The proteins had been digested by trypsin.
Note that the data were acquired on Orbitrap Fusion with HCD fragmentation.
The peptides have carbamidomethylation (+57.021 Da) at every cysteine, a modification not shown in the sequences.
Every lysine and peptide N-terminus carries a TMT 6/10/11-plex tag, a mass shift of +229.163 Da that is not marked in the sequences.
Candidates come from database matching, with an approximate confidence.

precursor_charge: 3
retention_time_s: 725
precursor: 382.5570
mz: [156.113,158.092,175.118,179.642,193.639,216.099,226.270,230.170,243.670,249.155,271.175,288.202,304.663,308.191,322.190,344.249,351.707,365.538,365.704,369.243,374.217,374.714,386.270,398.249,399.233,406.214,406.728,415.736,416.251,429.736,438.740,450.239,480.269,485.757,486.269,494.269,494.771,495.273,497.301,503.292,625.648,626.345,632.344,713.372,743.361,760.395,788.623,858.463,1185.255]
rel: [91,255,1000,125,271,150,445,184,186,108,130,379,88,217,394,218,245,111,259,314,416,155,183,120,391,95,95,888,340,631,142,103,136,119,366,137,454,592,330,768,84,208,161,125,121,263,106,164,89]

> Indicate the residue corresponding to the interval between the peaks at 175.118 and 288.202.
Gap: 113.084 | Match: leucine or isoleucine (L/I) | Residue mass: 113.084

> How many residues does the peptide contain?
7 amino acid residues.

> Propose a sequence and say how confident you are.
RQESQLR - firm

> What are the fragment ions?
175.118 [y1]; 503.292 [y4]; 429.736 [b5++]; 322.190 [b3++]; 399.233 [y3-NH3]; 288.202 [y2]; 497.301 [b2-NH3]; 193.639 [b1++]; 760.395 [y6]; 365.704 [b4++]; 158.092 [y1-NH3]; 626.345 [b3-NH3]; 230.170 [intact tag]; 386.270 [b1]; 858.463 [b5]; 216.099 [internal SQ]; 271.175 [y2-NH3]; 713.372 [b4-NH3]; 743.361 [y6-NH3]; 398.249 [y3-H2O]; 249.155 [b2-NH3++]

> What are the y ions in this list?
y1, y2, y4 and y6.

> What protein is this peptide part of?
CKLF-like MARVEL transmembrane domain-containing protein 6 (CMTM6, Q9NX76), residues 160 to 166.

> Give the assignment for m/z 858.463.
The peak at m/z 858.463 is assigned to b5, which represents the first 5 residues (RQESQ), charge 1+.